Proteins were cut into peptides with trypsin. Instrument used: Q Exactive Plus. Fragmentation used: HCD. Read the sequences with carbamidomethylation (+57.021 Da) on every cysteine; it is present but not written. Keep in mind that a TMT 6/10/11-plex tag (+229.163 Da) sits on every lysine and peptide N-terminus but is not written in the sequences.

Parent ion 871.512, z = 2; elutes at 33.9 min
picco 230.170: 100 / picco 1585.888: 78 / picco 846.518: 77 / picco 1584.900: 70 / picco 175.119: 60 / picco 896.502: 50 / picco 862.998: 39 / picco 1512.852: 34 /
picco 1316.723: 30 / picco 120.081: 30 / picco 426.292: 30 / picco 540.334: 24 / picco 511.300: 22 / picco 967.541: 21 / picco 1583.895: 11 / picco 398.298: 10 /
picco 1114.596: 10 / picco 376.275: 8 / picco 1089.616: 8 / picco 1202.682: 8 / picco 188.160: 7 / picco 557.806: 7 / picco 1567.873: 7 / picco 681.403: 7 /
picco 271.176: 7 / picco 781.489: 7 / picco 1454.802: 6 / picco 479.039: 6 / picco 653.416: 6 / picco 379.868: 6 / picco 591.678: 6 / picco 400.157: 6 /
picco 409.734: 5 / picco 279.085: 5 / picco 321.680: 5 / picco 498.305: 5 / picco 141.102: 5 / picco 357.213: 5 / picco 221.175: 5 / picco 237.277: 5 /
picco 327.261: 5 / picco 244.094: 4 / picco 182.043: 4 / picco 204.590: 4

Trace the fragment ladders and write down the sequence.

The 2+ precursor at m/z 871.512 corresponds to a neutral mass of 1741.009 Da.

y series read C-terminus first; origin at water plus a proton (19.018):
y1 175.119: +156.101 = R
y(n) 846.518: +671.399 = residues not identified by this step
y(n) 1089.616: +243.098 = possibly D + Q, or E + N, or G + W
y(n) 1202.682: +113.066 = L/I
y(n) 1316.723: +114.041 = N
Gap between the last y ion and the whole peptide (MH+): 425.29 = possibly P + V, after taking off the terminal +229.16

b series from the N-terminal end, starting value H+ (1.007):
b2 426.292: +425.285 = possibly P + V, after taking off the terminal +229.16
b3 540.334: +114.042 = N
b4 653.416: +113.082 = L/I
b5 781.489: +128.073 = Q
b6 896.502: +115.013 = D
b7 967.541: +71.039 = A
b8 1114.596: +147.055 = F
b(n) 1454.802: +340.206 = residues not identified by this step
Subtract the last b ion from the whole peptide (MH+, less water): 269.20 = possibly L/I + R

b 1454.802 plus y 175.119 differs from the neutral mass plus two protons by 113.10 = L/I

Result: <gap 425.285>NLQDAF<gap 340.206>LR, incomplete where a mass is shown. L is written for L/I.

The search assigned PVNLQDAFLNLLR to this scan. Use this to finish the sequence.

Gap 425.285 -> [TMT6plex]-PV (425.284)
Gap 340.206 -> LNL (340.211)
The peptide's calculated mass is 1741.009 Da.

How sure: almost certain
Peak labels:
- 175.119: y1+
- 846.518: y7+
- 1089.616: y9+
- 1202.682: y10+
- 1316.723: y11+
- 426.292: b2+
- 540.334: b3+
- 653.416: b4+
- 781.489: b5+
- 896.502: b6+
- 967.541: b7+
- 1114.596: b8+
- 1454.802: b11+
- 271.176: y2-NH3+
- 498.305: y4-NH3+
- 398.298: a2+
- 862.998: p-NH3++
- 244.094: int(QD)
- 120.081: immonium F
- 230.170: whole tag